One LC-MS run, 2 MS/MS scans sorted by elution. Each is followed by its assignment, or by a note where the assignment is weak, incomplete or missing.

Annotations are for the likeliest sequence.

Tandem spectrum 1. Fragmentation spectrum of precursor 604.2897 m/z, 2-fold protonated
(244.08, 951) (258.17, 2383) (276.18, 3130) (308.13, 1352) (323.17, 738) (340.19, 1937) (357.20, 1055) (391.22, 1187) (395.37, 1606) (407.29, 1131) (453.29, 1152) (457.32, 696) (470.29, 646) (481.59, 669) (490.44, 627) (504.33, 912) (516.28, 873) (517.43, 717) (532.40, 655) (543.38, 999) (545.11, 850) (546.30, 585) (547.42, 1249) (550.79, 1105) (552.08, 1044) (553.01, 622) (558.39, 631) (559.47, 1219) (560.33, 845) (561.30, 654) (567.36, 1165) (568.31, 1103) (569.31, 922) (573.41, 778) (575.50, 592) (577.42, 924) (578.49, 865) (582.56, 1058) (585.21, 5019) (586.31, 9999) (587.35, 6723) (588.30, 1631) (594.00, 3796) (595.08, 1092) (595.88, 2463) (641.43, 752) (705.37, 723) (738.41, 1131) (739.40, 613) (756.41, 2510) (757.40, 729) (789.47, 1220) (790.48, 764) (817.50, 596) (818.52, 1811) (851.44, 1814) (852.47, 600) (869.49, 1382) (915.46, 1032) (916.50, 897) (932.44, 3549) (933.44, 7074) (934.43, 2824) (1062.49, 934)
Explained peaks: 932.44 -> b8; 276.18 -> y2; 258.17 -> y2-H2O; 340.19 -> b3-NH3; 851.44 -> y7; 547.42 -> y9^2; 789.47 -> a7; 391.22 -> y3; 567.36 -> b5; 453.29 -> b4-NH3; 738.41 -> y6; 357.20 -> b3; 915.46 -> b8-NH3; 504.33 -> y4; 641.43 -> y5; 470.29 -> b4; 490.44 -> y8^2; 739.40 -> y6 iso1; 852.47 -> y7 iso1; 817.50 -> b7
Sequences that fit:
1) NNQID(-18.01)HIDEK [85%]
Chemical formula: C50H78N16O19 | Organism: Homo sapiens

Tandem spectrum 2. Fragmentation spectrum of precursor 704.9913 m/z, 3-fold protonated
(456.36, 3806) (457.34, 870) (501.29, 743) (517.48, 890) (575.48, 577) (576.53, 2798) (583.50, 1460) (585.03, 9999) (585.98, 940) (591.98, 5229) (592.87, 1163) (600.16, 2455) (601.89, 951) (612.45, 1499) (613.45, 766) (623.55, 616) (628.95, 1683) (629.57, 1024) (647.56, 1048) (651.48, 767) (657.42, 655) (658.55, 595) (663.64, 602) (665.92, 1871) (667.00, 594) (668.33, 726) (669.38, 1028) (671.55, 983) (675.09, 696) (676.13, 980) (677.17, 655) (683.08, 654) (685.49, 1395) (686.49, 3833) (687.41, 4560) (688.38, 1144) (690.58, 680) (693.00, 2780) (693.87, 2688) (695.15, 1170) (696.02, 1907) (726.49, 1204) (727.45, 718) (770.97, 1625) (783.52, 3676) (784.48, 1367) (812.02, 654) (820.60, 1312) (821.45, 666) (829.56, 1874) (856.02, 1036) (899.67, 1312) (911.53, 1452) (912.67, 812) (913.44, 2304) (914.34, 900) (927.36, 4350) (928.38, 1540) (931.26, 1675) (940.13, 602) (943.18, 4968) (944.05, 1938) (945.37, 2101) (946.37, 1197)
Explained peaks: 585.03 -> y11^2; 943.18 -> y17^2; 927.36 -> b17^2 or b8-H2O; 456.36 -> y4; 783.52 -> y8; 945.37 -> b8; 829.56 -> b15^2; 665.92 -> b11^2; 612.45 -> y6; 911.53 -> y9; 784.48 -> y8 iso1; 899.67 -> y16^2; 726.49 -> y7; 946.37 -> b8 iso1; 856.02 -> y15^2; 601.89 -> b10^2; 457.34 -> y4 iso1; 912.67 -> y9 iso1; 613.45 -> y6 iso1; 727.45 -> y7 iso1
Sequences that fit:
1) EVSSC(+71.04)HC(+57.02)APC(+57.02)QGNGVPVLK [70%]

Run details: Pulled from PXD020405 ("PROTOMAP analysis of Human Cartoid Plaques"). Sample origin: Homo sapiens. Conditions of this sample: material: carotid atherosclerotic plaque tissue; clinical group: carotid atherosclerosis; method: SDS-PAGE in-gel tryptic digest, label-free LC-MS/MS; fraction: gel band 8. The protease used was trypsin. Fragmented by CID. Fragment tolerance: 0.5 m/z.